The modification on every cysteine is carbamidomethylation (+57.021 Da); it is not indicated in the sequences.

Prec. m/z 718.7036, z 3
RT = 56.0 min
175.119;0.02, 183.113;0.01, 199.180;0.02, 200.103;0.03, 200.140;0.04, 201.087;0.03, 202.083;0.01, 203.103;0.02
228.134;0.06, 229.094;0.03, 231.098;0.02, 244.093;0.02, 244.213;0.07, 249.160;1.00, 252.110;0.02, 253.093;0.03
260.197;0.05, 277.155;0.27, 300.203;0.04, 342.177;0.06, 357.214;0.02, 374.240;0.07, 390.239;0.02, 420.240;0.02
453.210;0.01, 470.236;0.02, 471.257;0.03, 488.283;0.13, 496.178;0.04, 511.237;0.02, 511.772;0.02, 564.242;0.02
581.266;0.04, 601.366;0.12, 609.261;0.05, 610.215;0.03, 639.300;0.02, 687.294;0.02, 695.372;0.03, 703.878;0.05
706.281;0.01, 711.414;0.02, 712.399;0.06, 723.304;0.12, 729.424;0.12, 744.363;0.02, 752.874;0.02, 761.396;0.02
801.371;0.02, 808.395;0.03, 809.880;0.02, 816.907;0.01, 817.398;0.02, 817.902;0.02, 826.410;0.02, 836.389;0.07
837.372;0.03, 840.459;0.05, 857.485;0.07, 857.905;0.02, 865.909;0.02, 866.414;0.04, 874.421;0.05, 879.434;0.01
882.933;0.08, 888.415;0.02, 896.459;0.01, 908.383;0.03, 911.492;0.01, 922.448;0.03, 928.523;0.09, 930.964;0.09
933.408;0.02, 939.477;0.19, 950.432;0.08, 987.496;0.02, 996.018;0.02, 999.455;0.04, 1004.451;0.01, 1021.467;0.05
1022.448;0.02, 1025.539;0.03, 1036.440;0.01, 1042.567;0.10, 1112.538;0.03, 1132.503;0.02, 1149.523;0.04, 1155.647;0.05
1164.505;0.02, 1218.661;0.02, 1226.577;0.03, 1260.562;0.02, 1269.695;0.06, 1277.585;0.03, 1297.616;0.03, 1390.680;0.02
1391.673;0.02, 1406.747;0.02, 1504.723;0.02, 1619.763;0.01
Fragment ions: y2+ +IK = 260.197, y3+ +N = 374.240, y4+ +N = 488.283, y5+ +L = 601.366, y6+ +Q = 729.424, y7+ +Q = 857.485, y8+ +A = 928.523, y9+ +N = 1042.567, y10+ +L = 1155.647, y11+ +N = 1269.695, y12+ +H = 1406.747, y12++ = 703.878, y13++ +D = 761.396, y15++ +NE = 882.933, y16++ +I = 939.477, y17++ +I = 996.018, b2+ +YI = 277.155, b3+ +I = 390.239, b8+ = 999.455, b9+ +L = 1112.538, b10+ +N = 1226.577, b11+ +A = 1297.616, y3-NH3+ = 357.214, y4-NH3+ = 471.257, y6-NH3+ = 712.399, y7-NH3+ = 840.459, y8-NH3+ = 911.492, y9-NH3+ = 1025.539, y13-NH3++ = 752.874, y14-H2O++ = 816.907, y14-NH3++ = 817.398, y15-NH3++ = 874.421, y16-NH3++ = 930.964, y17-NH3++ = 987.496, a2+ = 249.160, internal-AQ = 200.103, internal-IN-CO = 200.140, internal-IN = 228.134, internal-NN = 229.094, internal-NE = 244.093, internal-HN = 252.110, internal-DH = 253.093, internal-NLN = 342.177, internal-QLNN = 470.236, internal-NEDH = 496.178, y14-NH3++ isotope = 817.902
Best match: YIINEDHNLNAQQLNNIK (near certain, 99%)
Elemental formula: C93H148N28O31
Precursor mass error: +1.1 ppm
Backbone bonds with an ion: 15 of 17
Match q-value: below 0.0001
Observed mass: 2153.089 Da
Order taken from the database: N4-E5, I17-K18

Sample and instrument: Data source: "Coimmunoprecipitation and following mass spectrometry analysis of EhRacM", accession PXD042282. Sample from Entamoeba histolytica HM-1:IMSS. Experimental condition: strain: HM-1:IMSS; material: trophozoites; genotype: HA-EhRacM overexpression; treatment: DSP crosslinking; medium: BIS medium; extract: anti-HA co-immunoprecipitation eluate. Cleaved with trypsin. Acquired on Orbitrap Fusion Lumos.